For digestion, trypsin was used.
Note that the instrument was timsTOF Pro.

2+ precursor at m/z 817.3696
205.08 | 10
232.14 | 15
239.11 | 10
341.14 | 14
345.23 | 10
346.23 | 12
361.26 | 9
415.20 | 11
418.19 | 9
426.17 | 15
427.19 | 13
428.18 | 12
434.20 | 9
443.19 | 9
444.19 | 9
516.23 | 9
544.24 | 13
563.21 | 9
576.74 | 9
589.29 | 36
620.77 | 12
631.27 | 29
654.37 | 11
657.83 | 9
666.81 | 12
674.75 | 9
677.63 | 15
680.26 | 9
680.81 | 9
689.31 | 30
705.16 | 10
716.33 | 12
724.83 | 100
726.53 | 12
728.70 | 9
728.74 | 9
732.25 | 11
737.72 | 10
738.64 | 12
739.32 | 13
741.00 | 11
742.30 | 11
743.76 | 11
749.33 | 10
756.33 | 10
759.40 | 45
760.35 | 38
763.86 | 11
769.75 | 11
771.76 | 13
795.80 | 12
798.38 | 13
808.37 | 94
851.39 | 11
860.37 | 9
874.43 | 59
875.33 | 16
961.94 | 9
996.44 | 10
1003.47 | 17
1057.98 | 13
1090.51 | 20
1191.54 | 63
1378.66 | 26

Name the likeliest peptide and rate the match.
NAAGETSEDGLEDIGR
Match confidence: 0.99

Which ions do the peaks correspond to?
y2	232.14
b3-H2O	239.11
y3	345.23
a5	415.20
b5	443.19
b6	544.24
y5	589.29
b7	631.27
y13-NH3++	680.81
y13++	689.31
y14++	724.83
b8-H2O	742.30
y7	759.40
y15++	760.35
parent-H2O++	808.37
y8	874.43
b9	875.33
y9	1003.47
y10	1090.51
y11	1191.54

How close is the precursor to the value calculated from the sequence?
m/z calculated: 817.3686. Resulting error: +1.2 ppm.

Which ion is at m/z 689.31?
The ion at m/z 689.31 is y13++, corresponding to the last 13 residues (GETSEDGLEDIGR), charge 2+.

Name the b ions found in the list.
b5, b6, b7 and b9.